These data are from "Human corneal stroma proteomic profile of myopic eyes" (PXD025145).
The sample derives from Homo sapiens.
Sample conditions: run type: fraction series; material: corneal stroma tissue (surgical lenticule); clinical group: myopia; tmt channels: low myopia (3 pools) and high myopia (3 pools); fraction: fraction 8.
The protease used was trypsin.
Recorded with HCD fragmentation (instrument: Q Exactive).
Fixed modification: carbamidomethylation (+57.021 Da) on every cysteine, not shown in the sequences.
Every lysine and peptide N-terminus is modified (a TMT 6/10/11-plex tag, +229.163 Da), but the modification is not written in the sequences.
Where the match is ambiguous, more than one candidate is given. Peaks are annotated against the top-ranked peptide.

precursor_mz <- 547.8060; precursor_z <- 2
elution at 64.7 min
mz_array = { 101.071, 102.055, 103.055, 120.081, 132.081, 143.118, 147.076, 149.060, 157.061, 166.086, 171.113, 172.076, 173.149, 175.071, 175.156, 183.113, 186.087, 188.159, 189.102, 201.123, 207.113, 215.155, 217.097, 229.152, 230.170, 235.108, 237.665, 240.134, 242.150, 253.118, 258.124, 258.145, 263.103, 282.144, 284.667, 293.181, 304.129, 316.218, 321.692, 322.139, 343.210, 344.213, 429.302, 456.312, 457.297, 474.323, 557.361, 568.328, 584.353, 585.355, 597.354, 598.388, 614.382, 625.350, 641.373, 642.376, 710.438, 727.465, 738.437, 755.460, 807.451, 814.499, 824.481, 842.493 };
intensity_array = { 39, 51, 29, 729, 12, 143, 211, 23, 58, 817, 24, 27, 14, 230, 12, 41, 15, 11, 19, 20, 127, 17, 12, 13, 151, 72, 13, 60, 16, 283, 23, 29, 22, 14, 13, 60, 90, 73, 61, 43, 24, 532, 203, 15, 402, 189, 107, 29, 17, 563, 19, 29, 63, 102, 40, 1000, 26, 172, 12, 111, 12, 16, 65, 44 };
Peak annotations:
mz,ion
166.086,y(1) +F
253.118,y(2) +S
344.213,b(1) +N
457.297,b(2) +L
585.355,b(3) +Q
642.376,b(4) +G
755.460,b(5) +I
842.493,b(6) +S
235.108,y(2)-H2O
322.139,y(3)-H2O
568.328,b(3)-NH3
625.350,b(4)-NH3
738.437,b(5)-NH3
824.481,b(6)-H2O
316.218,a(1)
429.302,a(2)
557.361,a(3)
614.382,a(4)
727.465,a(5)
814.499,a(6)
143.118,GI-CO internal
147.076,SS-CO internal
157.061,SS-H2O internal
171.113,GI internal
175.071,SS internal
183.113,IS-H2O internal
186.087,QG internal
201.123,IS internal
240.134,GIS-H2O internal
242.150,LQ internal
258.145,GIS internal
101.071,immonium Q
120.081,immonium F
230.170,tag ion
Top candidate: NLQGISSF, probability 0.99
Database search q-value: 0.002 | Protein's organism: Homo sapiens | Peptide ends: one end was not made by the enzyme | Stretches of unproven order: none